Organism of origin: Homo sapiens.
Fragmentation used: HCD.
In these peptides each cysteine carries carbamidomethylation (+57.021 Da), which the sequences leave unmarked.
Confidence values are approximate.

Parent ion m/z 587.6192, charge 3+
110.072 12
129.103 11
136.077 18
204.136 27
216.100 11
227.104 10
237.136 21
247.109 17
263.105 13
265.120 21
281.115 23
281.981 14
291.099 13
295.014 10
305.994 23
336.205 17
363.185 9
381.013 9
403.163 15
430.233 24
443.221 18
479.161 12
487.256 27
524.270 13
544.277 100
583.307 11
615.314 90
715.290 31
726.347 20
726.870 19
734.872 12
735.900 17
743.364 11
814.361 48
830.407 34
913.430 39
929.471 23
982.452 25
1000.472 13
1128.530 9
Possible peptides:
#1 EYGM(ox)VHVVSQAGGPEGK (confidence 0.99)
Formula: C75H117N21O26S | Calculated mass: 1759.8199 Da | Explained intensity: 73% | Source protein: Signal peptide peptidase-like 2B (SPPL2B, Q8TCT7) | Protein positions: 26-42 | Protein's organism: Homo sapiens | Measured neutral mass: 1759.836 Da
Fragment matches: 544.28 is y(6) | 615.31 is y(7) | 814.36 is b(7)-18 | 913.43 is b(8)-18 | 830.41 is y(9) | 715.29 is b(6)-18 | 487.26 is y(5) | 204.14 is y(2) | 430.23 is y(4) | 929.47 is y(10) | 237.14 is internal-VH | 265.12 is a(2) | 726.35 is y(8)-17 | 136.08 is imm Y | 336.21 is internal-VHV | 1000.47 is b(9)-18 | 479.16 is b(4)-18 | 734.87 is y(15)^2 | 110.07 is imm H | 216.10 is internal-SQ | 129.10 is y(1)-18 | 583.31 is y(12)^2 | 227.10 is internal-PE | 363.19 is y(8)-18^2 | 1128.53 is b(10)-18